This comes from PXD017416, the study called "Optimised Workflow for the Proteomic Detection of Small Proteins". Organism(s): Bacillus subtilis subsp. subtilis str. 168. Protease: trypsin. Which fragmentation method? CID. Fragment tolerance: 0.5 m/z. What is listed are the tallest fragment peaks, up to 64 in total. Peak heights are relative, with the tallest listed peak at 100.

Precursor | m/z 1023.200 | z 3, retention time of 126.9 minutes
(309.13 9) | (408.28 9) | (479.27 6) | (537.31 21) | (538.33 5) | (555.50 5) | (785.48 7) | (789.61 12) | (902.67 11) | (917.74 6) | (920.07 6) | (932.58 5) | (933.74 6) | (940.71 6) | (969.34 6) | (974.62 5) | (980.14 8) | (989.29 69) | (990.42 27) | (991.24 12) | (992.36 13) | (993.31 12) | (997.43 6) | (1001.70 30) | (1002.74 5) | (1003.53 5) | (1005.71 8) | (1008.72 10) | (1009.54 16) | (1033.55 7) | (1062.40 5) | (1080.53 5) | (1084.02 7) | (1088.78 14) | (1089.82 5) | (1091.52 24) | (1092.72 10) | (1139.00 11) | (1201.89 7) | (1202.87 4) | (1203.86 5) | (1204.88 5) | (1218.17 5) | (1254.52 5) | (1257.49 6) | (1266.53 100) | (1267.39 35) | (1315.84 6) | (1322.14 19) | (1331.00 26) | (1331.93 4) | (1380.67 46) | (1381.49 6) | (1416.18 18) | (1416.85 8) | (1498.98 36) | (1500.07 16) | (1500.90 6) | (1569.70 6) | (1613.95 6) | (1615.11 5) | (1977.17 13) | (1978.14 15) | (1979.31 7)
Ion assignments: y8 789.61 | y9 902.67 | y10 1088.78 | y11 1201.89 | y14 1498.98 | y15 1613.95 | y17 2+ 940.71 | y18 1977.17 | y18 2+ 989.29 | y21 2+ 1139.00 | y24 2+ 1266.53 | y25 2+ 1331.00 | y26 2+ 1380.67 | y27 2+ 1416.18 | b3 309.13 | b4 408.28 | b5 537.31 | b11 1091.52 | b15 1569.70 | b15 2+ 785.48 | y18-H2O 2+ 980.14 | y24-H2O 2+ 1257.49 | b10-H2O 974.62 | y25-H2O 2+ or y25-NH3 2+ 1322.14 | b5 isotope 538.33 | y10 isotope 1089.82 | b11 isotope 1092.72 | y11 isotope 1202.87 | y14 isotope 1500.07 | y15 isotope 1615.11 | y18 isotope 1978.14
Best candidate: [+43.0058]-GHAVEPSASLVPHEDPSLLWINSGVATLK [75%] or something unlisted [25%]